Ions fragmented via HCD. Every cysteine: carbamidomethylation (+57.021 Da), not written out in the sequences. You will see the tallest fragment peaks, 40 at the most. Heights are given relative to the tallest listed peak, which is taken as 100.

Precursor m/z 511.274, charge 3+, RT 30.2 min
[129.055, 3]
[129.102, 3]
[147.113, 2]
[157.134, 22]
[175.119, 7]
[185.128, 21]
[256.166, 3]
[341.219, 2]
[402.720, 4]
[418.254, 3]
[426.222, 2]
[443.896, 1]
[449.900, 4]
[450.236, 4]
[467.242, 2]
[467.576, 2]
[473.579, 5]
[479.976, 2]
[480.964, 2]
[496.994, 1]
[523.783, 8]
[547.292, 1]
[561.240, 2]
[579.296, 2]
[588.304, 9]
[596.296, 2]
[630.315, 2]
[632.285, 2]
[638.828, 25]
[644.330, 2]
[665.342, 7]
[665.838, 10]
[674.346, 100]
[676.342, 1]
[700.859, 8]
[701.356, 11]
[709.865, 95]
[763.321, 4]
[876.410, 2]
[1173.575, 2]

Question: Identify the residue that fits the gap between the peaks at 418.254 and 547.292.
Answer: Here the gap is 129.038, a match for glutamate (E) with its residue mass of 129.043.

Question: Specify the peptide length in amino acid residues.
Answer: The peptide has 13 residues.

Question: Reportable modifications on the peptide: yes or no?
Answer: No modifications to list.

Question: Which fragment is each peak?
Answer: 175.119 [y1 +R] | 418.254 [y3 +SR] | 547.292 [y4 +E] | 676.342 [y5 +E] | 402.720 [y6^2 +K] | 467.242 [y7^2 +E] | 523.783 [y8^2 +L] | 588.304 [y9^2 +E] | 638.828 [y10^2 +T] | 426.222 [y10^3] | 674.346 [y11^2 +A] | 449.900 [y11^3] | 709.865 [y12^2 +A] | 473.579 [y12^3] | 185.128 [b2 +IA] | 256.166 [b3 +A] | 579.296 [y9-18^2] | 630.315 [y10-17^2] | 665.342 [y11-18^2] | 665.838 [y11-17^2] | 700.859 [y12-18^2] | 701.356 [y12-17^2] | 157.134 [a2] | 450.236 [y11^3 iso1]

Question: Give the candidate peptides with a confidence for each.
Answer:
1) IAATELEKEESRR (confidence 0.99)